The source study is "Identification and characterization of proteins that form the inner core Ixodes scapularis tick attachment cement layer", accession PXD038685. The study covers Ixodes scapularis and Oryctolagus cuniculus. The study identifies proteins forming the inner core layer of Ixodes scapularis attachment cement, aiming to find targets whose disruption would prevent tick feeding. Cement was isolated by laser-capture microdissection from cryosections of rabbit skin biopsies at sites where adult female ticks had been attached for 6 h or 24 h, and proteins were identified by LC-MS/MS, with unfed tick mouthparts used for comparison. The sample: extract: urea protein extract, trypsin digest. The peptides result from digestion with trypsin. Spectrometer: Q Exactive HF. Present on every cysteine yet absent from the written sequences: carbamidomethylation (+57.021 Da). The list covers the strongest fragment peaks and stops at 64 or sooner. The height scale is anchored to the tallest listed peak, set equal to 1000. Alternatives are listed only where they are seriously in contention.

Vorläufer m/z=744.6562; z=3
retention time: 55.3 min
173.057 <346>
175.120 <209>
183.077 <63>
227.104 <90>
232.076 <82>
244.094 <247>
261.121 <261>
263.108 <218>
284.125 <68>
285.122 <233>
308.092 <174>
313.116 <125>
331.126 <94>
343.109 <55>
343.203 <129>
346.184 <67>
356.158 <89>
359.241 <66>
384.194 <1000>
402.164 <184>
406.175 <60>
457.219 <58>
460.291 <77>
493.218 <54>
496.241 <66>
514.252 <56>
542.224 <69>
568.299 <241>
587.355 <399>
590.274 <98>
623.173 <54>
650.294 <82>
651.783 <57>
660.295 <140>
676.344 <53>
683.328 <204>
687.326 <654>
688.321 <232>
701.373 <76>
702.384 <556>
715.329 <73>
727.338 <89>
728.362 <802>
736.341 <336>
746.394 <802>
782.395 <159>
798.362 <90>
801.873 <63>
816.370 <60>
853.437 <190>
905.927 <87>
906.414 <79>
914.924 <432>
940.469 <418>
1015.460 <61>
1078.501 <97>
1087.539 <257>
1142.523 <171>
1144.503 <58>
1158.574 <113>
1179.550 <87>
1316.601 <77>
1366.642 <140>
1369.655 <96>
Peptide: (carb)-EACPEGSAAHTYVEPPHAHE, probability 90%
Modifications: carbamylation on the N-terminus
Intensity explained: 23%
Cleavages seen: 13 of 19
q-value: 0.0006
Observed mass: 2230.947 Da
Stretches of unproven order: P4-E5, G6-A9, Y12-V13, H19-E20
Assignments: 285.122 y2, 356.158 y3, 493.218 y4, 590.274 y5, 687.326 y6, 816.370 y7, 1078.501 y9, 1179.550 y10, 1316.601 y11, 801.873 y15(2+), 914.924 y17(2+), 173.057 b1, 244.094 b2, 798.362 y7-H2O, 284.125 internal PEG